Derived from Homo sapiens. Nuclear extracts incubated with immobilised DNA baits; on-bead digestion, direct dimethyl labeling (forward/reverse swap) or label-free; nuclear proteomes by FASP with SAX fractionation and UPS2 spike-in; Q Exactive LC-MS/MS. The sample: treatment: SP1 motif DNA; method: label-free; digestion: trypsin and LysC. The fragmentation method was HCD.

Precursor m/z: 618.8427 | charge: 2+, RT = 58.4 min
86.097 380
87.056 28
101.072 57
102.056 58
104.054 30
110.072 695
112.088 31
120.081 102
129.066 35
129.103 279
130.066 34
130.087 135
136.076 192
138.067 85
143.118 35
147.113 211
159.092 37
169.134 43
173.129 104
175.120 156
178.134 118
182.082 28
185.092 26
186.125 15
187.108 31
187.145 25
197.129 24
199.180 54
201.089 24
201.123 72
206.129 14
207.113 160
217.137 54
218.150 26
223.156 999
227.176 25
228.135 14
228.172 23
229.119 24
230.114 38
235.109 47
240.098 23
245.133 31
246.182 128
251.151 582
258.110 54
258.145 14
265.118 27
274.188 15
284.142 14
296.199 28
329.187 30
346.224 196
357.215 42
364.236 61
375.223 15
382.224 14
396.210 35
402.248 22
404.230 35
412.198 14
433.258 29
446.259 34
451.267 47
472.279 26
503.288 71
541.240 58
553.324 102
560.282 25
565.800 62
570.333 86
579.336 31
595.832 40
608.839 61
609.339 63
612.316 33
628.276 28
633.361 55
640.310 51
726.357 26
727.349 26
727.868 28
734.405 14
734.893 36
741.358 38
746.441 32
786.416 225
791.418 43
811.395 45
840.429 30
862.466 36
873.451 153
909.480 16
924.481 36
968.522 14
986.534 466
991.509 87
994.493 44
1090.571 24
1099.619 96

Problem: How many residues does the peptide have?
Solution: The peptide has 11 residues.

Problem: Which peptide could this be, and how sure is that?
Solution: HILSPWGAEVK
Posterior probability: 99%
Not ruled out: nothing close

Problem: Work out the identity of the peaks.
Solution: y1 = 147.113, y2 = 246.182, y3 = 375.223, y4 = 446.259, y5 = 503.288, y7 = 786.416, y8 = 873.451, y9 = 986.534, y10 = 1099.619, b2 = 251.151, b3 = 364.236, b4 = 451.267, b6 = 734.405, b7 = 791.418, b7^2+ = 396.210, b8 = 862.466, b9 = 991.509, b10 = 1090.571, y1-H2O = 129.103, y1-NH3 = 130.087, y2-H2O = 228.172, y3-H2O = 357.215, y9-H2O = 968.522, b3-H2O = 346.224, b4-H2O = 433.258, a2 = 223.156, int(GA-CO) = 101.072, int(GA) = 129.066, int(LS-CO) = 173.129, int(SP) = 185.092, int(IL-CO) = 199.180, int(AE) = 201.089, int(LS) = 201.123, int(IL) = 227.176, int(EV) = 229.119, int(GAE-H2O) = 240.098, int(GAE) = 258.110, int(PW) = 284.142, int(PWGA) = 412.198, int(PWGAE) = 541.240, int(PWGAEV) = 640.310, imm(L/I) = 86.097, imm(E) = 102.056, imm(H) = 110.072, imm(W) = 159.092

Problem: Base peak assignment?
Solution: It is a2 at m/z 223.156: the first 2 residues (HI), charge 1+, minus CO.

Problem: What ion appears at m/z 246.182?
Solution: The ion at m/z 246.182 is y2, corresponding to the last 2 residues (VK), charge 1+.

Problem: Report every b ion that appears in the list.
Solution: b2, b3, b4, b6, b7, b8, b9 and b10.

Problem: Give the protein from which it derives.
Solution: Poly [ADP-ribose] polymerase 1 (PARP1, P09874), residues 476 to 486.